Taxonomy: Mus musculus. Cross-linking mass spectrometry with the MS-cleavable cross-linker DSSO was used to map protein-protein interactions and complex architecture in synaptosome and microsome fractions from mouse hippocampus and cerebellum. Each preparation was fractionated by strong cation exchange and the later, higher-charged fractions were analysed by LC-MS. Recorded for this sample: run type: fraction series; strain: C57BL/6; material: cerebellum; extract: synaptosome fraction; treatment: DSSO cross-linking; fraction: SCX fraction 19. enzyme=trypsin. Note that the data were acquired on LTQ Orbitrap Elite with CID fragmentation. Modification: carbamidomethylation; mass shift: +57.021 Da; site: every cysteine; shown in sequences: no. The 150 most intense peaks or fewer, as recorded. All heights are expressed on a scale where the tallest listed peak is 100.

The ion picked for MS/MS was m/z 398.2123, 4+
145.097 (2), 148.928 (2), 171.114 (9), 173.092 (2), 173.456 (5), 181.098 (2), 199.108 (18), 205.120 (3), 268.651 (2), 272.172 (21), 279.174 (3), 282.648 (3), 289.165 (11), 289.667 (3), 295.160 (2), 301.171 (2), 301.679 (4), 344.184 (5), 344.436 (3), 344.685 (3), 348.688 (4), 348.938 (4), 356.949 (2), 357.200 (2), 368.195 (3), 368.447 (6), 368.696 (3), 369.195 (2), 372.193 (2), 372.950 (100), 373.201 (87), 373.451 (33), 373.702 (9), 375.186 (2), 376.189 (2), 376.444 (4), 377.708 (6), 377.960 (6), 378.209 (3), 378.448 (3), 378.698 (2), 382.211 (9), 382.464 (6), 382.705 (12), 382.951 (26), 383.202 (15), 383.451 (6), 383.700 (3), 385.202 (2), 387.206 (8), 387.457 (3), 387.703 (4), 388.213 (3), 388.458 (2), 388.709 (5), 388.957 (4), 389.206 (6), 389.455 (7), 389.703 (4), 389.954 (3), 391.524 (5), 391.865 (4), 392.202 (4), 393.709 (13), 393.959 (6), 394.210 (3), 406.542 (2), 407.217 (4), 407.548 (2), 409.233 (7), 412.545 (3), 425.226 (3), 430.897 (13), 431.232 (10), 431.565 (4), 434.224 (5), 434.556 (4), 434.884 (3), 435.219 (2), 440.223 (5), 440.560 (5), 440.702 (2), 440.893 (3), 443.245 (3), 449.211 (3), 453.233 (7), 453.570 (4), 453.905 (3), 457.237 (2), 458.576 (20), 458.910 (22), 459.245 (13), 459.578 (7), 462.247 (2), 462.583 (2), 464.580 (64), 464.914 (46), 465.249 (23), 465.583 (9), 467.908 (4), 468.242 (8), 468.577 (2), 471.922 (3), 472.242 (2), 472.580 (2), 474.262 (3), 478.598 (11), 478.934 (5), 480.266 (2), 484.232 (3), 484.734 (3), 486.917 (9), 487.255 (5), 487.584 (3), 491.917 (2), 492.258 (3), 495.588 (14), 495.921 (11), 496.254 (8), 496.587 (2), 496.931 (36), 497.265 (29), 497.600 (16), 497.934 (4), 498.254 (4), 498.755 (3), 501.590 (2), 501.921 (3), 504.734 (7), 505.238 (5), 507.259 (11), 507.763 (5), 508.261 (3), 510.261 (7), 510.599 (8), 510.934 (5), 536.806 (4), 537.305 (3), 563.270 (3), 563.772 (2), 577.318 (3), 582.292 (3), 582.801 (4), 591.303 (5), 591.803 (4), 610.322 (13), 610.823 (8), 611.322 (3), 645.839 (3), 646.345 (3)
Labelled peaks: 171.114 -> a2 | 181.098 -> b2-H2O | 199.108 -> b2 | 205.120 -> y3 2+ | 272.172 -> y2 | 289.165 -> y5 2+ | 289.667 -> y5 2+ isotope | 348.688 -> y12 4+ | 348.938 -> y12 4+ isotope | 372.950 -> y13 4+ | 373.201 -> y13 4+ isotope | 373.451 -> y13 4+ 2nd isotope | 373.702 -> y13 4+ 3rd isotope | 382.211 -> parent-CH4SO 4+ | 382.464 -> parent-CH4SO 4+ isotope | 383.202 -> internal RPE | 385.202 -> b7-H2O 2+ | 393.709 -> parent-H2O 4+ | 393.959 -> parent-NH3 4+ | 394.210 -> parent-NH3 4+ isotope | 407.217 -> y10 3+ | 407.548 -> y10 3+ isotope | 409.233 -> y3 | 430.897 -> y11 3+ | 431.232 -> y11 3+ isotope | 431.565 -> y11 3+ 2nd isotope | 434.224 -> b8-NH3 2+ | 440.223 -> b12 3+ | 440.560 -> b12 3+ isotope | 440.893 -> b12 3+ 2nd isotope | 464.580 -> y12 3+ | 464.914 -> y12 3+ isotope | 465.249 -> y12 3+ 2nd isotope | 465.583 -> y12 3+ 3rd isotope | 472.580 -> b13 3+ | 480.266 -> y4 | 496.931 -> y13 3+ | 497.265 -> y13 3+ isotope | 497.600 -> y13 3+ 2nd isotope | 497.934 -> y13 3+ 3rd isotope | 498.254 -> b9-H2O 2+ | 498.755 -> b9-H2O 2+ isotope | 507.259 -> b9 2+ | 507.763 -> b9 2+ isotope | 508.261 -> b9 2+ 2nd isotope | 536.806 -> y9 2+ | 537.305 -> y9 2+ isotope | 577.318 -> y5 | 582.292 -> b11-H2O 2+ | 591.303 -> b11 2+ | 591.803 -> b11 2+ isotope | 610.322 -> y10 2+ | 610.823 -> y10 2+ isotope | 611.322 -> y10 2+ 2nd isotope | 645.839 -> y11 2+ | 646.345 -> y11 2+ isotope
Candidate: TPTAM[+15.9949]IRPEPAHPR
Probability: 0.98
Formula: C68H112N22O20S
Intensity explained: 62%
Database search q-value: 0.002
Source protein: Cell adhesion molecule 3 (Cadm3, Q99N28)
Position in protein: 230-243
Species: Mus musculus
Peptide ends: one end was not made by the enzyme